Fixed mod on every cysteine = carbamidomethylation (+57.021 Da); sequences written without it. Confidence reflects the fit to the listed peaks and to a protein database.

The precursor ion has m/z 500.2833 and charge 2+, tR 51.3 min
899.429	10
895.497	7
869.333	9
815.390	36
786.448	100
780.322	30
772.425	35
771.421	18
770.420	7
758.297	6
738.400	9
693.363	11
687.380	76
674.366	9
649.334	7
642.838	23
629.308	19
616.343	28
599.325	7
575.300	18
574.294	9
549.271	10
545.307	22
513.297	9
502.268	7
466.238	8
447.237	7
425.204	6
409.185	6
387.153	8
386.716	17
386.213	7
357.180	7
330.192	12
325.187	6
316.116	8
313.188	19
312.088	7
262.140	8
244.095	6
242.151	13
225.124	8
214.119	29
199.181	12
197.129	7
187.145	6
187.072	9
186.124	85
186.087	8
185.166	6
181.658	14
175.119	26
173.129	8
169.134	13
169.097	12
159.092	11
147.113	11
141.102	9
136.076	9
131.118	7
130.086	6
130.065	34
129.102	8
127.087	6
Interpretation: NVVAAGLAER
Confidence in the match: 99%
Alternatives: none
Source protein: S-adenosylmethionine synthase (metK, P9WGV1) | Precursor neutral mass: 998.552 Da
What each peak is: 175.119 y1; 545.307 y5; 616.343 y6; 687.380 y7; 786.448 y8; 214.119 b2; 313.188 b3; 186.124 a2; 242.151 internal VAA

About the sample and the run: The sample material stems from Mycobacterium tuberculosis H37Rv. The study uses induction of the ribosome-stalling toxin VapC4 in Mycobacterium tuberculosis to find newly synthesized proteins and help annotate open reading frames. A vapC4 expression plasmid was induced (or not) with anhydrotetracycline in a parental strain and a vapBC4 deletion strain, and nascent proteins were labelled and enriched. The protease used was trypsin. Mass spectrometer used: Orbitrap Eclipse.